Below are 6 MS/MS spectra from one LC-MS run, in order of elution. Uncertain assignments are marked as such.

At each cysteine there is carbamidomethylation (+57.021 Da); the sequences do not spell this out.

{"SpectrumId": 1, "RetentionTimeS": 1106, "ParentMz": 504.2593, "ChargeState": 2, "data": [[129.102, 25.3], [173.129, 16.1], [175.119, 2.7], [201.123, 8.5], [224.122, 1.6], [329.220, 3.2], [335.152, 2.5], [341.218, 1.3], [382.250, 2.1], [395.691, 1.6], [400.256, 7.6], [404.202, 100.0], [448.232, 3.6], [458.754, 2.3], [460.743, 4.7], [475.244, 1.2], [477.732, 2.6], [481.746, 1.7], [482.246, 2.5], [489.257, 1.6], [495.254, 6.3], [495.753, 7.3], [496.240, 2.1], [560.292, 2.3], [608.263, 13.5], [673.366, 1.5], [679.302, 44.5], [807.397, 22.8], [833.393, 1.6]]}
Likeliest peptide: SIKACLCR, 99%
PTMs: only the fixed ones; Elemental formula: C40H74N14O12S2; Calculated monoisotopic mass: 1006.5052 Da; Precursor mass error: -1.1 ppm; Share of listed intensity explained: 86%
Explained peaks: a2 (173.129), y1 (175.119), b2 (201.123), b3 (329.220), y2 (335.152), b4-H2O (382.250), y6-NH3^2 (395.691), b4 (400.256), y6^2 (404.202), y3 (448.232), y7^2 (460.743), prec-H2O^2 (495.254), prec-NH3^2 (495.753), b5 (560.292), y4 (608.263), b6 (673.366), y5 (679.302), y6 (807.397), b7 (833.393)

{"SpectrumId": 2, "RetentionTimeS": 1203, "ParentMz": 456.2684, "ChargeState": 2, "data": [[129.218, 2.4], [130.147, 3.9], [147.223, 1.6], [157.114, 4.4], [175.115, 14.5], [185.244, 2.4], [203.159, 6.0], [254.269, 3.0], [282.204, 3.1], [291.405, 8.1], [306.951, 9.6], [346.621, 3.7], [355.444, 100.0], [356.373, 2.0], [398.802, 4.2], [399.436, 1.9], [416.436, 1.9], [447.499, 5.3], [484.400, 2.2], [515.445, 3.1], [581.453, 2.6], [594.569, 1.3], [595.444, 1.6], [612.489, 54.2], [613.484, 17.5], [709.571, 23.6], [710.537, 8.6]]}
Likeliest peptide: DSPPVRLK, 60%
Explained peaks: none

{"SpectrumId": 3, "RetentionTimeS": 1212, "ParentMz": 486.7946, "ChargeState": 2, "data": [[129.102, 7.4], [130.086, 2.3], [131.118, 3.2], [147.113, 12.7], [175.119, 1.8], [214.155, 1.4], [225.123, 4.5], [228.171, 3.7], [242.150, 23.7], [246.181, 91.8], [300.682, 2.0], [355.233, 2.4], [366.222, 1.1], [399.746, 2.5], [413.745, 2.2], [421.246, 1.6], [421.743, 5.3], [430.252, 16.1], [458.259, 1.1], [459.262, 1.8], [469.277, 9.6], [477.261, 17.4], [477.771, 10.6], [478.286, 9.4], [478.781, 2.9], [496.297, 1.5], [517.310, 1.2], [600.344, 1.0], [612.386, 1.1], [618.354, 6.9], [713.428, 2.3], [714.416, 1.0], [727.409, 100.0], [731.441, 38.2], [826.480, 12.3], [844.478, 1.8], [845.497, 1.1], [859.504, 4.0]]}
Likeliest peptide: IQLTRDVK, 99%
PTMs: none; Elemental formula: C42H77N13O13; Calculated monoisotopic mass: 971.5764 Da; Precursor mass error: -1.8 ppm; Share of listed intensity explained: 87%
Explained peaks: y1-H2O (129.102), y1-NH3 (130.086), y1 (147.113), a2 (214.155), b2-NH3 (225.123), y2-H2O (228.171), b2 (242.150), y2 (246.181), y5-H2O^2 (300.682), b3 (355.233), y6^2 (366.222), b7^2 (413.745), y7-H2O^2 (421.246), y7-NH3^2 (421.743), y7^2 (430.252), prec-NH3^2 (478.286), y4 (517.310), y5-H2O (600.344), b5 (612.386), y5 (618.354), y6-H2O (713.428), y6-NH3 (714.416), b6 (727.409), y6 (731.441), b7 (826.480), y7 (859.504)

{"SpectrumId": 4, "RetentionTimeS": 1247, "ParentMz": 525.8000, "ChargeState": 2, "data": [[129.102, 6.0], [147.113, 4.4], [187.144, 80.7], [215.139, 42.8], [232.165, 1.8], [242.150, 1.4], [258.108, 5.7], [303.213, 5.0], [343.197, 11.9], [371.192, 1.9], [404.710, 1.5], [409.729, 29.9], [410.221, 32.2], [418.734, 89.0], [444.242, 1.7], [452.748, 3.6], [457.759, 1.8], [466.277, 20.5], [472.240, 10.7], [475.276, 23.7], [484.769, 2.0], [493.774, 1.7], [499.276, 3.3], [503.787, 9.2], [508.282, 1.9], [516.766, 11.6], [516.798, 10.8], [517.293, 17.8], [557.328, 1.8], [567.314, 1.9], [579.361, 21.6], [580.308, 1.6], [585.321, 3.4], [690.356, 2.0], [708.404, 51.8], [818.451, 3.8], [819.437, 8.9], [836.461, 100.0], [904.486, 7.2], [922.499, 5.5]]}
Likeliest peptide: TLQEIYRK, 99%
PTMs: none; Elemental formula: C47H79N13O14; Calculated monoisotopic mass: 1049.5869 Da; Precursor mass error: -1.4 ppm; Share of listed intensity explained: 90%
Explained peaks: y1-H2O (129.102), y1 (147.113), a2 (187.144), b2 (215.139), int. LQ (242.150), int. QE (258.108), y2 (303.213), b3 (343.197), int. LQE (371.192), y6-H2O^2 (409.729), y6-NH3^2 (410.221), y6^2 (418.734), a4 (444.242), b7^2 (452.748), y3 (466.277), b4 (472.240), y7^2 (475.276), prec-H2O^2 (516.798), a5 (557.328), b5-H2O (567.314), y4 (579.361), b5 (585.321), y5 (708.404), y6-H2O (818.451), y6-NH3 (819.437), y6 (836.461), b7 (904.486)

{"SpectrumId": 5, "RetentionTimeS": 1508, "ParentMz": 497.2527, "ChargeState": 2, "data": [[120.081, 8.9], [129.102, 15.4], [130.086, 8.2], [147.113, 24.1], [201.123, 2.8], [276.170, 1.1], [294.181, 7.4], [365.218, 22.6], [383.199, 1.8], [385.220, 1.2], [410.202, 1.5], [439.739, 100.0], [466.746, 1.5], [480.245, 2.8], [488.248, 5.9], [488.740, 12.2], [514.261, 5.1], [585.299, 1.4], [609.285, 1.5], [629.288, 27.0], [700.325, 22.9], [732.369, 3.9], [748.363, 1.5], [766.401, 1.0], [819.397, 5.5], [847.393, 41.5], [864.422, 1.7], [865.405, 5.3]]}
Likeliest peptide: DLREDAFK, 99%
PTMs: none; Elemental formula: C43H68N12O15; Calculated monoisotopic mass: 992.4927 Da; Precursor mass error: -1.9 ppm; Share of listed intensity explained: 95%
Explained peaks: imm(F) (120.081), y1-H2O (129.102), y1-NH3 (130.086), y1 (147.113), a2 (201.123), y2-H2O (276.170), y2 (294.181), y3 (365.218), y6^2 (383.199), b3 (385.220), y7^2 (439.739), y4 (480.245), prec-H2O^2 (488.248), prec-NH3^2 (488.740), b4 (514.261), y5 (609.285), b5 (629.288), b6 (700.325), y6-NH3 (748.363), a7 (819.397), b7 (847.393)

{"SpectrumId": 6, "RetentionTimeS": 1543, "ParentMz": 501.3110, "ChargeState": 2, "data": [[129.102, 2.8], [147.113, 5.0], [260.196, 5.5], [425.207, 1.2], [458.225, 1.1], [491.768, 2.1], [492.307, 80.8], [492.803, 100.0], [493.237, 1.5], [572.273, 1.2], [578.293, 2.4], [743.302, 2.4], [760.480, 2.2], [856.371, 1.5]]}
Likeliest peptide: QIKQMLLK, 90%
PTMs: none; Elemental formula: C45H84N12O11S; Calculated monoisotopic mass: 1000.6103 Da; Precursor mass error: -2.9 ppm; Share of listed intensity explained: 94%
Explained peaks: y1-H2O (129.102), y1 (147.113), y2 (260.196), prec-H2O^2 (492.307), prec-NH3^2 (492.803), y6 (760.480)

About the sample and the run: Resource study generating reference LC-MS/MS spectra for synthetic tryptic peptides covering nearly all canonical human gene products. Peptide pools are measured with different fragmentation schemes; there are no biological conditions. Conditions of this sample: run type: standard. The peptide ions were fragmented by HCD. These are synthetic peptides, not a digest.